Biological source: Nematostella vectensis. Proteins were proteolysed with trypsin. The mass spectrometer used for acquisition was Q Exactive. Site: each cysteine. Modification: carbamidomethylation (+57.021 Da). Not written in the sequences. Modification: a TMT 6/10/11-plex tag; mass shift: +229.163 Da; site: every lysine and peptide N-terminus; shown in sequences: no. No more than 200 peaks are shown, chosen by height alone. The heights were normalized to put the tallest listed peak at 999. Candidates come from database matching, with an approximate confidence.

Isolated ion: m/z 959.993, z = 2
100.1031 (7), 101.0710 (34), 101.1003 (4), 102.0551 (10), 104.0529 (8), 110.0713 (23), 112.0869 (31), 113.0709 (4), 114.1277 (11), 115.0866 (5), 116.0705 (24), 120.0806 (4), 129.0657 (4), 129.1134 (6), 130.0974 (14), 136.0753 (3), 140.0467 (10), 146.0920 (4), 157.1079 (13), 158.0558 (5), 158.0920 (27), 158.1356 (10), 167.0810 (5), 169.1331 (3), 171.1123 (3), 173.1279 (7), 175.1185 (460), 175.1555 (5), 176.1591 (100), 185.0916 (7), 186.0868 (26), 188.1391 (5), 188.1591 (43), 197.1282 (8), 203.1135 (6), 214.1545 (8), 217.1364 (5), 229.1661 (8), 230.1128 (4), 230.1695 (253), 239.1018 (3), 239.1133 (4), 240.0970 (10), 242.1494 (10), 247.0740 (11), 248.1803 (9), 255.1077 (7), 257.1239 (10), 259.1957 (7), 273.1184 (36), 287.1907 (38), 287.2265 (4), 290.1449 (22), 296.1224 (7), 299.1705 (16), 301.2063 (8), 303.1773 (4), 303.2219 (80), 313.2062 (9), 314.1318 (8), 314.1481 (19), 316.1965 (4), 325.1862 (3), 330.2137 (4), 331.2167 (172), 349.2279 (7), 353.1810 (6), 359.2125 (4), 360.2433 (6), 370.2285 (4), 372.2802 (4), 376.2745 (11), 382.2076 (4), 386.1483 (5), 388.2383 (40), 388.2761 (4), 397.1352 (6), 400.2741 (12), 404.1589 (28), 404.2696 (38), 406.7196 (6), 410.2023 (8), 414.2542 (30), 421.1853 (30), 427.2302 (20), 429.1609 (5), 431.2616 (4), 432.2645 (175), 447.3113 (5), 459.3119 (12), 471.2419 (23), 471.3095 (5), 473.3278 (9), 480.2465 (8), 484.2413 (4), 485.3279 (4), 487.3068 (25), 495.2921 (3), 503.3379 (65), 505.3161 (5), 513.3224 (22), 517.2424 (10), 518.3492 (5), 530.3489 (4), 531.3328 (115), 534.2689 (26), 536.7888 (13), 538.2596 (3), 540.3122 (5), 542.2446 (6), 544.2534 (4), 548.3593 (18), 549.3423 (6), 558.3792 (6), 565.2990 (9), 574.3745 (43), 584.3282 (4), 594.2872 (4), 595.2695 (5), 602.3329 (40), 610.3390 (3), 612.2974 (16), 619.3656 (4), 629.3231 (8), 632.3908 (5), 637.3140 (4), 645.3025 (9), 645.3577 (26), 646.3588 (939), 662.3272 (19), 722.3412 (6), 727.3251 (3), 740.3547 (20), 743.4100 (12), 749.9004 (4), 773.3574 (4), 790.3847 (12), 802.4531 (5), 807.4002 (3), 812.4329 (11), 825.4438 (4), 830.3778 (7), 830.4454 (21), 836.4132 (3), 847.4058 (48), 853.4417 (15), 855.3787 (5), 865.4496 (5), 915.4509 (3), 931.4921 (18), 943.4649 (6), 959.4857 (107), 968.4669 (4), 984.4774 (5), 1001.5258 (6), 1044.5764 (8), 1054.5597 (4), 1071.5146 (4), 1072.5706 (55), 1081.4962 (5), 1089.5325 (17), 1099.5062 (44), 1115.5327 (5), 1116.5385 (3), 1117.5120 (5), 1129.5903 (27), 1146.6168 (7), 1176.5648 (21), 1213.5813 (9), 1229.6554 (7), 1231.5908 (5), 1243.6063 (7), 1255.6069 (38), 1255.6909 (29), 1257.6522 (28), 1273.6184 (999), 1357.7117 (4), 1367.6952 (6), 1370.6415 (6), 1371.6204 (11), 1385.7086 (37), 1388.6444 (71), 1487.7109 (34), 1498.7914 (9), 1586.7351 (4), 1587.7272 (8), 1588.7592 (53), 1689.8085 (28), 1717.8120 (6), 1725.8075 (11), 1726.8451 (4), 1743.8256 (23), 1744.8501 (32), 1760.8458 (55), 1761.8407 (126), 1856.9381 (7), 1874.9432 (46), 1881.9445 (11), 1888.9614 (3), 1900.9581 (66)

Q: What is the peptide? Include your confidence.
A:
  TTVDPSELGQQIMDR: 99%

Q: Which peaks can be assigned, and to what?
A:
m/z 101.0710: Imm-Q
m/z 102.0551: Imm-E
m/z 104.0529: Imm-M
m/z 112.0869: Imm-R-NH3
m/z 129.1134: Imm-R
m/z 157.1079: y1-H2O
m/z 158.0920: y1-NH3
m/z 167.0810: internal-PS-H2O
m/z 171.1123: internal-LG
m/z 175.1185: y1
m/z 185.0916: internal-PS
m/z 186.0868: internal-GQ
m/z 214.1545: internal-QI-CO
m/z 230.1695: whole tag
m/z 242.1494: internal-QI
m/z 247.0740: internal-MD
m/z 257.1239: internal-QQ
m/z 273.1184: y2-NH3
m/z 290.1449: y2
m/z 296.1224: internal-PSE-H2O
m/z 299.1705: internal-LGQ
m/z 303.2219: a1
m/z 314.1318: internal-PSE
m/z 331.2167: b1
m/z 404.1589: y3-NH3
m/z 404.2696: a2
m/z 414.2542: b2-H2O
m/z 421.1853: y3
m/z 427.2302: internal-LGQQ
m/z 429.1609: internal-DPSE
m/z 432.2645: b2
m/z 484.2413: internal-PSELG
m/z 503.3379: a3
m/z 513.3224: b3-H2O
m/z 517.2424: y4-NH3
m/z 531.3328: b3
m/z 534.2689: y4
m/z 612.2974: internal-PSELGQ
m/z 637.3140: y11 2+
m/z 645.3025: y5-NH3
m/z 646.3588: b4
m/z 662.3272: y5
m/z 743.4100: b5
m/z 773.3574: y6-NH3
m/z 790.3847: y6
m/z 802.4531: a6
m/z 812.4329: b6-H2O
m/z 830.3778: y7-NH3
m/z 830.4454: b6
m/z 847.4058: y7
m/z 943.4649: y8-NH3
m/z 1044.5764: a8
m/z 1054.5597: b8-H2O
m/z 1071.5146: y9-H2O
m/z 1072.5706: b8
m/z 1089.5325: y9
m/z 1129.5903: b9
m/z 1176.5648: y10
m/z 1229.6554: a10
m/z 1255.6069: y11-H2O
m/z 1257.6522: b10
m/z 1273.6184: y11
m/z 1357.7117: a11
m/z 1367.6952: b11-H2O
m/z 1370.6415: y12-H2O
m/z 1371.6204: y12-NH3
m/z 1385.7086: b11
m/z 1388.6444: y12
m/z 1487.7109: y13
m/z 1498.7914: b12
m/z 1588.7592: y14
m/z 1726.8451: b14-H2O
m/z 1744.8501: b14

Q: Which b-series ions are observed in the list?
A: b1, b2, b3, b4, b5, b6, b8, b9, b10, b11, b12 and b14.

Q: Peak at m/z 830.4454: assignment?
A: The m/z 830.4454 peak is b6, meaning the first 6 residues (TTVDPS), charge 1+.

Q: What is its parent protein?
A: VWFA domain-containing protein (NEMVEDRAFT_v1g207953, A7S7E3), residues 5887 to 5901.